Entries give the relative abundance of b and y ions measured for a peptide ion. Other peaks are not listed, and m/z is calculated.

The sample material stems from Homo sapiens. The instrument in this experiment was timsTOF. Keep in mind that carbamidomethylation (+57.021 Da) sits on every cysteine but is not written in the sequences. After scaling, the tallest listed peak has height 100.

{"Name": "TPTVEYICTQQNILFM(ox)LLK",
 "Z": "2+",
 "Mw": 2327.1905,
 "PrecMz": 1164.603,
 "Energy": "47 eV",
 "peaks": [[373.281, 83.3, "y3"], [528.266, 73.0, "b5"], [667.385, 54.8, "y5"], [691.330, 36.5, "b6"], [780.469, 100.0, "y6"], [804.414, 71.4, "b7"], [893.553, 42.8, "y7"], [1548.736, 30.2, "b13"], [1637.875, 42.8, "y13"]]}

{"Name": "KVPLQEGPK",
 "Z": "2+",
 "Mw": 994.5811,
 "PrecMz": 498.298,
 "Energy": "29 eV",
 "peaks": [[228.171, 3.1, "b2"], [244.166, 4.9, "y2"], [301.187, 5.5, "y3"], [430.230, 6.9, "y4"], [438.307, 4.4, "b4"], [558.288, 6.1, "y5"], [671.372, 10.5, "y6"], [695.409, 3.8, "b6"], [752.430, 4.0, "b7"], [768.425, 100.0, "y7"], [849.483, 3.0, "b8"], [867.493, 12.9, "y8"]]}

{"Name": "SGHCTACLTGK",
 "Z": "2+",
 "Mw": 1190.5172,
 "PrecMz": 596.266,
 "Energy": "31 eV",
 "peaks": [[282.120, 52.3, "b3"], [305.182, 90.7, "y3"], [418.266, 67.5, "y4"], [442.150, 29.8, "b4"], [543.198, 33.1, "b5"], [578.297, 56.3, "y5"], [614.235, 23.8, "b6"], [649.334, 39.7, "y6"], [750.381, 100.0, "y7"], [774.266, 56.3, "b7"], [887.350, 23.2, "b8"], [910.412, 52.3, "y8"], [988.398, 56.9, "b9"]]}

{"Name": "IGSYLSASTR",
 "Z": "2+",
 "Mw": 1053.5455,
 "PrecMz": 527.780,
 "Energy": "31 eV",
 "peaks": [[258.145, 12.6, "b3"], [363.199, 20.9, "y3"], [421.208, 43.8, "b4"], [434.236, 33.6, "y4"], [521.268, 62.8, "y5"], [534.292, 17.8, "b5"], [634.352, 100.0, "y6"], [797.415, 64.7, "y7"], [884.447, 19.9, "y8"], [941.469, 42.8, "y9"]]}

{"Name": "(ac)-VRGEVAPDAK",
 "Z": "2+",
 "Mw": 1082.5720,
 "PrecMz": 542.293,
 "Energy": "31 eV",
 "peaks": [[218.150, 35.2, "y2"], [298.187, 40.5, "b2"], [333.177, 48.4, "y3"], [430.230, 30.9, "y4"], [484.251, 19.1, "b4"], [583.320, 18.4, "b5"], [654.357, 25.0, "b6"], [729.378, 29.0, "y7"], [786.399, 14.8, "y8"], [866.437, 100.0, "b8"], [937.474, 45.4, "b9"], [942.500, 26.0, "y9"]]}

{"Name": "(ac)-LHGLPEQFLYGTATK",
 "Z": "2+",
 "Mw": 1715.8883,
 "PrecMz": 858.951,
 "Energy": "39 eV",
 "peaks": [[248.160, 87.3, "y2"], [293.161, 74.5, "b2"], [350.182, 69.5, "b3"], [463.266, 63.8, "b4"], [477.267, 39.7, "y5"], [560.319, 48.9, "b5"], [640.330, 53.9, "y6"], [689.362, 65.2, "b6"], [753.414, 51.8, "y7"], [817.420, 45.4, "b7"], [900.483, 100.0, "y8"], [1028.541, 26.2, "y9"], [1077.573, 36.9, "b9"], [1157.584, 29.8, "y10"], [1240.636, 26.2, "b10"], [1254.636, 27.7, "y11"], [1367.721, 19.2, "y12"], [1424.742, 28.4, "y13"], [1570.790, 85.1, "b14"]]}

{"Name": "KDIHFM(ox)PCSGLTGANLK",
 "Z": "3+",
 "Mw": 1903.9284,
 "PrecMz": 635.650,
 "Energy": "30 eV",
 "peaks": [[374.240, 71.3, "y3"], [445.277, 65.7, "y4"], [494.272, 69.9, "b4"], [502.298, 48.2, "y5"], [559.287, 80.4, "y11++"], [595.260, 35.0, "b10++"], [603.346, 76.2, "y6"], [641.341, 46.9, "b5"], [702.326, 80.4, "b12++"], [716.430, 35.7, "y7"], [730.837, 46.9, "b13++"], [773.452, 40.6, "y8"], [774.869, 53.9, "y14++"], [788.376, 90.9, "b6"], [823.377, 41.3, "b15++"], [860.484, 45.5, "y9"], [879.919, 100.0, "b16++"], [888.924, 23.8, "y16++"], [1020.514, 39.9, "y10"], [1117.567, 40.6, "y11"]]}

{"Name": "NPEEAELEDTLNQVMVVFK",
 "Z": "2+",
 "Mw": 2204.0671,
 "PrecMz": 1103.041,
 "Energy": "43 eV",
 "peaks": [[294.181, 89.2, "y2"], [393.250, 67.6, "y3"], [470.188, 29.7, "b4"], [492.318, 38.7, "y4"], [541.225, 100.0, "b5"], [623.359, 45.0, "y5"], [670.268, 45.0, "b6"], [722.427, 64.0, "y6"], [783.352, 43.2, "b7"], [912.395, 41.4, "b8"], [964.528, 96.4, "y8"], [1027.422, 40.6, "b9"], [1077.613, 33.3, "y9"], [1128.469, 39.6, "b10"], [1178.660, 69.4, "y10"], [1241.553, 31.5, "b11"], [1422.730, 28.8, "y12"]]}

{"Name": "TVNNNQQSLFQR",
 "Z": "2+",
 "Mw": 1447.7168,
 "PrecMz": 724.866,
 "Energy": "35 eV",
 "peaks": [[303.178, 69.5, "y2"], [315.166, 100.0, "b3"], [429.209, 52.5, "b4"], [450.246, 36.2, "y3"], [543.252, 52.5, "b5"], [563.330, 59.6, "y4"], [650.362, 44.7, "y5"], [671.311, 42.6, "b6"], [778.421, 80.9, "y6"], [799.369, 55.3, "b7"], [906.479, 24.1, "y7"], [999.485, 31.2, "b9"], [1020.522, 33.3, "y8"], [1134.565, 73.0, "y9"], [1146.554, 39.7, "b10"], [1248.608, 38.3, "y10"]]}

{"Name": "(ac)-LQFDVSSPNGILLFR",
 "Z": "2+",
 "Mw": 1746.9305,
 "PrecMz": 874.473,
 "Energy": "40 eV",
 "peaks": [[284.160, 90.4, "b2"], [546.256, 36.1, "b4"], [548.355, 79.5, "y4"], [645.324, 73.5, "b5"], [732.356, 86.8, "b6"], [929.557, 27.7, "y8"], [1016.589, 100.0, "y9"], [1103.621, 74.7, "y10"], [1202.689, 69.9, "y11"], [1317.716, 41.0, "y12"], [1464.785, 90.4, "y13"]]}

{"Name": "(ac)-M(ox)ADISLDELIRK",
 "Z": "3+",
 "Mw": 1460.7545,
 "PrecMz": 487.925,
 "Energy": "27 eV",
 "peaks": [[303.214, 100.0, "y2"], [329.716, 59.3, "y5++"], [416.298, 75.9, "y3"], [489.201, 30.9, "b4"], [529.382, 53.7, "y4"], [601.343, 37.0, "y10++"], [658.425, 30.9, "y5"], [773.452, 46.3, "y6"], [804.344, 67.9, "b7"], [933.387, 22.8, "b8"], [1046.471, 29.6, "b9"]]}

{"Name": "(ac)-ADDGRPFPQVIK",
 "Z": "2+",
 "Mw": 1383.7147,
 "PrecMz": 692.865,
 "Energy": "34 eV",
 "peaks": [[260.197, 100.0, "y2"], [344.109, 58.4, "b3"], [359.265, 35.7, "y3"], [487.324, 43.8, "y4"], [557.231, 30.8, "b5"], [584.377, 65.4, "y5"], [654.284, 31.3, "b6"], [731.445, 41.1, "y6"], [801.353, 51.4, "b7"], [828.498, 60.5, "y7"], [984.599, 18.4, "y8"], [1026.464, 57.9, "b9"], [1041.620, 33.5, "y9"], [1125.532, 50.8, "b10"], [1238.616, 33.5, "b11"]]}

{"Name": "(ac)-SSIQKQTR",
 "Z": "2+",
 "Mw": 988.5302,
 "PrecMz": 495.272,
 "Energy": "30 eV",
 "peaks": [[217.082, 56.7, "b2"], [330.166, 44.7, "b3"], [660.379, 50.3, "y5"], [714.378, 72.7, "b6"], [773.463, 18.8, "y6"], [815.426, 100.0, "b7"], [860.495, 31.2, "y7"]]}

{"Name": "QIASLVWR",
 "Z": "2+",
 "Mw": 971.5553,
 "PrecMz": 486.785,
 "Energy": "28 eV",
 "peaks": [[242.150, 24.1, "b2"], [361.198, 100.0, "y2"], [460.267, 44.8, "y3"], [573.351, 88.3, "y4"], [660.383, 60.7, "y5"], [731.420, 74.5, "y6"], [798.451, 46.2, "b7"], [844.504, 34.5, "y7"]]}